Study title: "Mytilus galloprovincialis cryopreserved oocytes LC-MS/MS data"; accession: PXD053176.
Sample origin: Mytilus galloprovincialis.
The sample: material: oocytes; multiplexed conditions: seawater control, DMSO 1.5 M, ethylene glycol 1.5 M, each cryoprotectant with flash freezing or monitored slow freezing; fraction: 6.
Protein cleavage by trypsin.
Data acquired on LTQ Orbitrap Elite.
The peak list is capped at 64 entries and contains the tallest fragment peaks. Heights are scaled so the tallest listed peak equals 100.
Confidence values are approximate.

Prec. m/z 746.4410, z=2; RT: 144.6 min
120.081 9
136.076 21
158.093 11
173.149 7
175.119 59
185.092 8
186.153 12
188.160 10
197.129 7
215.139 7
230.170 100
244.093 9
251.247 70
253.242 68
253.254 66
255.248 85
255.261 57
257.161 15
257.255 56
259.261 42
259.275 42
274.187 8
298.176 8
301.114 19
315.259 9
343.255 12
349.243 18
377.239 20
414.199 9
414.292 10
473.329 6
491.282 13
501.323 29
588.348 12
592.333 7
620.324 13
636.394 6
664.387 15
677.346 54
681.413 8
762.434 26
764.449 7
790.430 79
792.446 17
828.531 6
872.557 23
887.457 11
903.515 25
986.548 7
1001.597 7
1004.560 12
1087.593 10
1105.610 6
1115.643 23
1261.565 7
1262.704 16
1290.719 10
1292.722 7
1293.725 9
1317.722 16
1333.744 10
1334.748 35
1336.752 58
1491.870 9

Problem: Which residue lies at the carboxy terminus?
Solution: Residue: arginine (R).

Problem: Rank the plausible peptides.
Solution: [+229.1629]-FNEGLITTIVR
Confidence in the match: 0.99

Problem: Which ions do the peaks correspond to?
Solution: 175.12: y1 | 274.19: y2 | 872.56: y8 | 1001.60: y9 | 1115.64: y10 | 377.24: b1 | 491.28: b2 | 620.32: b3 | 677.35: b4 | 790.43: b5 | 903.52: b6 | 1004.56: b7 | 1105.61: b8 | 158.09: y1-NH3 | 257.16: y2-NH3 | 986.55: b7-H2O | 1087.59: b8-H2O | 349.24: a1 | 592.33: a3 | 762.43: a5 | 1491.87: parent | 301.11: internal NEG | 414.20: internal NEGL | 120.08: imm F | 230.17: tag ion

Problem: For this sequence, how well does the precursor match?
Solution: We calculate m/z 746.4403, so the error is +1.0 ppm.

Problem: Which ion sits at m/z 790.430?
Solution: m/z 790.430 is identified as b5, representing the first 5 residues (FNEGL), charge 1+.

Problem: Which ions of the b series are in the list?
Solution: b1, b2, b3, b4, b5, b6, b7 and b8.

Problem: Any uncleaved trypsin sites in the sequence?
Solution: None.